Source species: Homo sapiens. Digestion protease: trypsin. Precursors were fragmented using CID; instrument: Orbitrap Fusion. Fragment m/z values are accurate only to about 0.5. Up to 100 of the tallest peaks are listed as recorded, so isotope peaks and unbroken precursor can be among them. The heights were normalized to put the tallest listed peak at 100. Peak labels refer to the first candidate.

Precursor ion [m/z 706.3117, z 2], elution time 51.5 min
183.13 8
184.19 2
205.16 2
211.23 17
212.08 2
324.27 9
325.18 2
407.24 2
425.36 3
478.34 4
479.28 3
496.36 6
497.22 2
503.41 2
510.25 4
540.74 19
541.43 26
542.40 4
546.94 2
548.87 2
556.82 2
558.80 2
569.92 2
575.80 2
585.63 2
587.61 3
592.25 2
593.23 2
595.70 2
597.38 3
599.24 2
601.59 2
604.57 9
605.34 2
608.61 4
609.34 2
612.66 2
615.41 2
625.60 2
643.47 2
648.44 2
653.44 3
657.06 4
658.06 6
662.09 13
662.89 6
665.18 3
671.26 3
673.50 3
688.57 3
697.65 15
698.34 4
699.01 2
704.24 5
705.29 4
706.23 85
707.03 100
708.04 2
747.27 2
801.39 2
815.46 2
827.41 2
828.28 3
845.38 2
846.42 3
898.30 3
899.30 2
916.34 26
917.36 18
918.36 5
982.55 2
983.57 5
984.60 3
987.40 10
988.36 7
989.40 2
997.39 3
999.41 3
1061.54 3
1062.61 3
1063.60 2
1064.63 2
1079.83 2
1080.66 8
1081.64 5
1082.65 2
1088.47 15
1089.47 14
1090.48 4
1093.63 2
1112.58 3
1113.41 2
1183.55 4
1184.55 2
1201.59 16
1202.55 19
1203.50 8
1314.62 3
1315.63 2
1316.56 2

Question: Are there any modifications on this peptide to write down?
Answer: Yes: carbamidomethylation on C9.

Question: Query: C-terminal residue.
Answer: A = alanine.

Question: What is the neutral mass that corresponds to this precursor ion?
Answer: Computed: 1410.609 Da. Method: (m/z − 1.00728) × 2.

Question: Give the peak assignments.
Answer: y2 +DA 205.16 | y6 704.24 | y8 +PD 916.34 | y9 +A 987.40 | y10 +T 1088.47 | y11 +L 1201.59 | y12 +L 1314.62 | y12 2+ 658.06 | b2 +PL 211.23 | b3 +L 324.27 | b4 +T 425.36 | b5 +A 496.36 | b8 +PDH 845.38 | b11 2+ +C(cam)SD 604.57 | b12 2+ +D 662.09 | y7-H2O 801.39 | y8-H2O 898.30 | y11-H2O 1183.55 | y11-H2O 2+ 592.25 | b5-H2O 478.34 | b8-H2O 827.41 | a2 183.13 | parent-H2O 2+ 697.65 | b5 iso1 497.22 | y8-H2O iso1 899.30 | y8 iso1 917.36 | y9 iso1 988.36 | y11-H2O iso1 1184.55 | y12 iso1 1315.63

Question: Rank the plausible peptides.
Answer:
1. PLLTAPDHC(cam)SDDA (prob. 99%)